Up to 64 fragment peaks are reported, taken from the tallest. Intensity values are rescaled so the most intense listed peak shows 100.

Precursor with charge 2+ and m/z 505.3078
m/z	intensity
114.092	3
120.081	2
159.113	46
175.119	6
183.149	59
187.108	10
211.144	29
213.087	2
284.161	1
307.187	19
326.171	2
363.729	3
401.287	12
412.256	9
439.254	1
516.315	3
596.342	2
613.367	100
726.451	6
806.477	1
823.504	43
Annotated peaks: a(2) (159.11); y(1) (175.12); internal PL-CO (183.15); b(2) (187.11); internal PL (211.14); internal PD (213.09); b(3) (284.16); y(5) 2+ (307.19); internal LPD (326.17); y(6) 2+ (363.73); y(3) (401.29); y(7) 2+ (412.26); internal LPDL (439.25); y(4) (516.32); y(5)-NH3 (596.34); y(5) (613.37); y(6) (726.45); y(7)-NH3 (806.48); y(7) (823.50)
Top hit: SVPLPDLLR (0.99)
PTMs: none
Elemental formula: C46H80N12O13
Calculated mass: 1008.5968 Da
Precursor mass error: +4.2 ppm
Intensity explained: 99%
Bond coverage: 6 of 8
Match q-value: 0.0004

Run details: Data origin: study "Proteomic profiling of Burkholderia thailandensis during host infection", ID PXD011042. The study's record names Homo sapiens and Burkholderia thailandensis. Click reaction with biotin-alkyne and streptavidin enrichment; short SDS-PAGE lane cut into 10 bands, in-gel trypsin digestion; nanoLC C18 coupled to Q Exactive, data-dependent top-15, label-free spectral counting. The sample: extract: total lysate (input); fraction: gel band 10. Proteolysis was carried out with trypsin. Note that the instrument was Q Exactive.